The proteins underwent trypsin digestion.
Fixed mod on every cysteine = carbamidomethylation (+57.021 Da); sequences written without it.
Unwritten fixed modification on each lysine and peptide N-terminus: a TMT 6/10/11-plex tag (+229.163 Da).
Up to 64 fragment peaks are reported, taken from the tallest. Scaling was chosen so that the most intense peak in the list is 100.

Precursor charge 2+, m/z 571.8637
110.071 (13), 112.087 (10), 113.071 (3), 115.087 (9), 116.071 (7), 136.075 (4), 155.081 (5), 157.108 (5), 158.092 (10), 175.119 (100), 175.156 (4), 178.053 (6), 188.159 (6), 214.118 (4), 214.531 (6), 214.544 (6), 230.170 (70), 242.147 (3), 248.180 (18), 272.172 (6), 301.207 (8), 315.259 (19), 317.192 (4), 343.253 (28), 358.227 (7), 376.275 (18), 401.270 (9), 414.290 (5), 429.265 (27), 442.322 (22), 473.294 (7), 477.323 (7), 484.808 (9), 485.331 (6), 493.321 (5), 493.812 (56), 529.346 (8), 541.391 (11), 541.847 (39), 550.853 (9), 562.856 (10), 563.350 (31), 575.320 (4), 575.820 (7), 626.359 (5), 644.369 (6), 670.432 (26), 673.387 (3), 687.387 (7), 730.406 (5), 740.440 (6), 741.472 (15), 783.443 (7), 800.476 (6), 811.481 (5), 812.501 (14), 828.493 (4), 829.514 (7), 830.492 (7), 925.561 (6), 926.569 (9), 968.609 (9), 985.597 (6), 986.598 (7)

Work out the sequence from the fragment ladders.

Precursor m/z = 571.8637, charge = 2+, neutral mass = 1141.713 Da.

y series, C-terminal end first, starting from the mass of water plus a proton (19.018):
y1 175.119: +156.101 = R
y(n) 473.294: +298.175 = a stretch that the mass alone does not identify
y(n) 800.476: +327.182 = a stretch that the mass alone does not identify
Intact peptide (MH+) less the final y ion: 342.24 = L/I with the terminal +229.16

Beginning at a proton (1.007), read the b ions from the N-terminus:
b1 343.253: +342.246 = L/I with the terminal +229.16
b2 442.322: +99.069 = V
b3 541.391: +99.069 = V
b4 670.432: +129.041 = E
b5 741.472: +71.040 = A
b6 812.501: +71.029 = A
b7 968.609: +156.108 = R
Last b ion to MH+ minus water: 156.10 = R

Answer: the peptide is IVVEAARR, with calculated mass 1141.713 Da. The mass differences alone cannot distinguish L from I.

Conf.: very high, 98%
Peak assignments:
- 112.087: R-NH3 immonium
- 157.108: y1-H2O
- 158.092: y1-NH3
- 175.119: y1
- 230.170: intact tag
- 315.259: a1
- 343.253: b1
- 442.322: b2
- 473.294: y4
- 484.808: b7++
- 541.391: b3
- 562.856: prec-H2O++
- 563.350: prec-NH3++
- 670.432: b4
- 741.472: b5
- 783.443: y7-NH3
- 800.476: y7
- 812.501: b6
- 968.609: b7